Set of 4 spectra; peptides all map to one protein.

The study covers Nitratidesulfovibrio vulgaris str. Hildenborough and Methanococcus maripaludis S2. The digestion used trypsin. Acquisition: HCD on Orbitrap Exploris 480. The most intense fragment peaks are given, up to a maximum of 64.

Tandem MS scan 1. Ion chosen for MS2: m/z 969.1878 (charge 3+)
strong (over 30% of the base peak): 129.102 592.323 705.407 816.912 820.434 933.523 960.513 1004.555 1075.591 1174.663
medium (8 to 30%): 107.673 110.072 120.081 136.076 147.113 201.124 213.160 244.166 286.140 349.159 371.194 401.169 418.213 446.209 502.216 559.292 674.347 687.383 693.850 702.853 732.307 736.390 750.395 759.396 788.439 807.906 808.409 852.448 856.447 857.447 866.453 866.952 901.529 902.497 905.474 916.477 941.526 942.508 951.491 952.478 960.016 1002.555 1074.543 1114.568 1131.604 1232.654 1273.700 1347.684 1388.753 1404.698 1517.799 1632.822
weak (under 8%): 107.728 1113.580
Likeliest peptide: MGSGIIKTITETDGLDVVAAIDIPNHPK
Match confidence: 99%
Competing matches: none
Matched peaks: immonium H 110.07, y1-H2O 129.10, y1 147.11, y2 244.17, int(DGL) 286.14, int(AAID) 371.19, int(DGLD) 401.17, a5 418.21, b5 446.21, b6 559.29, y5 592.32, b13^2 674.35, b7 687.38, b14-H2O^2 693.85, b14^2 702.85, y6 705.41, b15-H2O^2 750.40, b15^2 759.40, b8 788.44, b16-H2O^2 807.91, b16-NH3^2 808.41, b16^2 816.91, y7 820.43, b17-H2O^2 857.45, b17^2 866.45, b17^2 13C 866.95, b9 901.53, y8-NH3 916.48, y8 933.52, b19-H2O^2 942.51, b19^2 951.49, y18^2 952.48, b10 1002.56, y9 1004.56, y10 1075.59, b11-NH3 1114.57, b11 1131.60, y11 1174.66, b12 1232.65, b13 1347.68, y13 1388.75, b14 1404.70, b15 1517.80, b16 1632.82

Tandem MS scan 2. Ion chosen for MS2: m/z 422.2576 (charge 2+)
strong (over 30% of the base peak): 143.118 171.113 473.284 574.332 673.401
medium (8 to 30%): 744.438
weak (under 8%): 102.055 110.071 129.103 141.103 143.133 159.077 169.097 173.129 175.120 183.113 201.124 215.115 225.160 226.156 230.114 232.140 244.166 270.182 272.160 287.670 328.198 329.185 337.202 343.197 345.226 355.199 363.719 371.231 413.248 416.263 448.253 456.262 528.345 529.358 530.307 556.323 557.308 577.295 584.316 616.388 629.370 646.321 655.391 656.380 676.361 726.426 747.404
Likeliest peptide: VAVTGALGR
Match confidence: 99%
Competing matches: none
Matched peaks: a2 143.12, int(TG) 159.08, b2 171.11, int(VT-CO) 173.13, y1 175.12, int(VT-H2O) 183.11, int(VT) 201.12, y2-NH3 215.12, int(TGA) 230.11, y2 232.14, b3 270.18, int(AVT) 272.16, y6^2 287.67, y3-NH3 328.20, int(AVTG) 329.19, y7^2 337.20, int(TGAL) 343.20, y3 345.23, y8-H2O^2 363.72, b4 371.23, parent-H2O^2 413.25, y4 416.26, y5-NH3 456.26, y5 473.28, y6-H2O 556.32, y6-NH3 557.31, y6 574.33, y7-H2O 655.39, y7-NH3 656.38, y7 673.40, y8-H2O 726.43, y8 744.44

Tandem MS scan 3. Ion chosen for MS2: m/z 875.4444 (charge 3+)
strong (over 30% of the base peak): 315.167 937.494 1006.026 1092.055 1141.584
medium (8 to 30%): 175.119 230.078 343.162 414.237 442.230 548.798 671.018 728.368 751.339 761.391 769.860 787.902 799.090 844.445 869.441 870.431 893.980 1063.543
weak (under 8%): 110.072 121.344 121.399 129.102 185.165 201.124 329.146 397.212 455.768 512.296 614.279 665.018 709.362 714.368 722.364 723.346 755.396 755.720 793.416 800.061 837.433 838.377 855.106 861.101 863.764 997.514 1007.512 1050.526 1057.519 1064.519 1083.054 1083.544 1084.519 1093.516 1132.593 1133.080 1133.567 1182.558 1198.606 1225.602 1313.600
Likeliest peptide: GGDIVGDHSVIFTTEGERLELSHR
Match confidence: 99%
Competing matches: none
Matched peaks: immonium H 110.07, y1 175.12, int(LS) 201.12, b3 230.08, a4 315.17, b4 343.16, a5 414.24, b5 442.23, y7^2 455.77, y4 512.30, y9^2 548.80, b7 614.28, y12^2 714.37, a8 723.35, b8 751.34, y13^2 787.90, y21^3 799.09, y22^3 837.43, b9 838.38, y14^2 844.45, parent-H2O^3 869.44, y15^2 893.98, y16^2 937.49, y17-NH3^2 997.51, y17^2 1006.03, b11 1050.53, y18^2 1063.54, y19-H2O^2 1083.05, y19-NH3^2 1083.54, y19^2 1092.06, y20-NH3^2 1133.08, y20^2 1141.58, b23^2 1225.60

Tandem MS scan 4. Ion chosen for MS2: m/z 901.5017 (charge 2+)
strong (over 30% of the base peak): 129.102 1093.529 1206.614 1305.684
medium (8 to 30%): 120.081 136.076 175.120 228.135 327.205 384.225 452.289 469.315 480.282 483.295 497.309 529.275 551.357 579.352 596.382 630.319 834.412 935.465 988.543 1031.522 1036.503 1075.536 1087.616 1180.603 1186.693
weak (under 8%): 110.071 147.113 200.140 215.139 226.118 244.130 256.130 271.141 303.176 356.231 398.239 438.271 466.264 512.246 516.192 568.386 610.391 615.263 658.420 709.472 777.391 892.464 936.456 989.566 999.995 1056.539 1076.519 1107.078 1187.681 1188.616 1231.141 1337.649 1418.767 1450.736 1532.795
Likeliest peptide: LGVNLVIGTTGFTPEQR
Match confidence: 99%
Competing matches: none
Matched peaks: immonium F 120.08, y1 175.12, int(NL-CO) 200.14, int(NL) 228.14, int(GVN) 271.14, y2 303.18, int(VNL) 327.21, a4 356.23, b4 384.23, a5 469.32, b5-NH3 480.28, b5 497.31, y4-NH3 512.25, y4 529.28, a6 568.39, b6-NH3 579.35, b6 596.38, y5 630.32, y6 777.39, y7 834.41, y8 935.47, y9 1036.50, y10 1093.53, y11 1206.61, y12 1305.68, y13 1418.77

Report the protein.
4-hydroxy-tetrahydrodipicolinate reductase (dapB, Q6LYR5, Methanococcus maripaludis).

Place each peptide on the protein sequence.
VAVTGALGR (4-12), MGSGIIKTITETDGLDVVAAIDIPNHPK (13-40), LGVNLVIGTTGFTPEQR (95-111), GGDIVGDHSVIFTTEGERLELSHR (212-235).

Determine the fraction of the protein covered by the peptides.
78 of 270 amino acid residues (29%).